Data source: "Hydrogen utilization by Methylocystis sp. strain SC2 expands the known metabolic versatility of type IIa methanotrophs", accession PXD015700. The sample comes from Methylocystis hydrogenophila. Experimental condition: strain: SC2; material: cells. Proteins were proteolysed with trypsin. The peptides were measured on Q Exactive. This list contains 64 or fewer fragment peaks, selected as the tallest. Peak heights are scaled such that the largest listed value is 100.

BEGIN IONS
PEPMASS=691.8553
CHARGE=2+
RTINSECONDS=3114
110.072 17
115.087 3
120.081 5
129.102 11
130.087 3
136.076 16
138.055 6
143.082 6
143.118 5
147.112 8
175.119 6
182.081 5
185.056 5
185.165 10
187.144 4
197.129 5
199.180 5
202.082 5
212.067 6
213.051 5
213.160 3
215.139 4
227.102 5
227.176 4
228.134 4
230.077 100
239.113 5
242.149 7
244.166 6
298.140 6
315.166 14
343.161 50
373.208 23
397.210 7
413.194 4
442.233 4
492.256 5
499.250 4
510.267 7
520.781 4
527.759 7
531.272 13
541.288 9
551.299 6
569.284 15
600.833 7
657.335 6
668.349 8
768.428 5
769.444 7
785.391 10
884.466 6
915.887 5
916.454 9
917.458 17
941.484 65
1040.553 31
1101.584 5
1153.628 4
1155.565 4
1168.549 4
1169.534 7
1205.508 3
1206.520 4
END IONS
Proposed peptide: DNLVGVQFHPEK
Confidence: high
Mods: none
Chemical formula: C62H95N17O19
Precursor error: -2.1 ppm
Share of listed intensity explained: 63%
Bonds covered: 9 of 11
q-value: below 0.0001
Neutral mass: 1381.696 Da
Marked peaks:
| m/z | ion |
|---|---|
| 110.072 | immonium H |
| 120.081 | immonium F |
| 129.102 | y1-H2O |
| 130.087 | y1-NH3 |
| 147.112 | y1 |
| 185.165 | internal-LV-CO |
| 202.082 | a2 |
| 212.067 | b2-H2O |
| 213.051 | b2-NH3 |
| 213.160 | internal-LV |
| 227.102 | internal-PE |
| 228.134 | internal-NL |
| 230.077 | b2 |
| 315.166 | a3 |
| 343.161 | b3 |
| 373.208 | y3 |
| 413.194 | internal-QFH |
| 442.233 | b4 |
| 492.256 | y4-H2O |
| 499.250 | b5 |
| 510.267 | y4 |
| 520.781 | y9++ |
| 657.335 | y5 |
| 785.391 | y6 |
| 884.466 | y7 |
| 941.484 | y8 |
| 1040.553 | y9 |
| 1153.628 | y10 |